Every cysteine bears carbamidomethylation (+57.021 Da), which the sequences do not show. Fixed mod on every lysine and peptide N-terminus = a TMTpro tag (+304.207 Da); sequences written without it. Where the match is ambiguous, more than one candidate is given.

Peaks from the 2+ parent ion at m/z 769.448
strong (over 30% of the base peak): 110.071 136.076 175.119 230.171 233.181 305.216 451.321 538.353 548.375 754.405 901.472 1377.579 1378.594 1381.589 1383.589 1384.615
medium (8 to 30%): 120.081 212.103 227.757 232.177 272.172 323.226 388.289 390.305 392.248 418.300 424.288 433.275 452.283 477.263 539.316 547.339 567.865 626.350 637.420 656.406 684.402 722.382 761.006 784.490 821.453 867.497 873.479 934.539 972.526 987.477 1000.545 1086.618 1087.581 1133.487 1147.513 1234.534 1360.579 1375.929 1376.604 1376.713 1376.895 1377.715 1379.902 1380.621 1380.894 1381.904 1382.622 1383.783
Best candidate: FSSQFVSK
Match confidence: 99%
Modified residues: only the fixed ones; Backbone bonds with an ion: 7 of 7; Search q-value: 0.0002
Annotated peaks:
ion	m/z
tag ion	305.216
y1	451.321
y2	538.353
b5	901.472
b4	754.405
b6	1000.545
b1	452.283
y3	637.420
b7	1087.581
y4	784.490
imm F	120.081
a5	873.479
y7	1086.618
a1	424.288
b2	539.316
b3	626.350

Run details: Species sampled: Homo sapiens. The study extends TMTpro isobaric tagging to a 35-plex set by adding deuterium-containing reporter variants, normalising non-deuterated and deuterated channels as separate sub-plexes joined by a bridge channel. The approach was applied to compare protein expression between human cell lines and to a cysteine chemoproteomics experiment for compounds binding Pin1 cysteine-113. Conditions of this sample: material: cells. The proteins underwent trypsin digestion. Fragmentation type: HCD.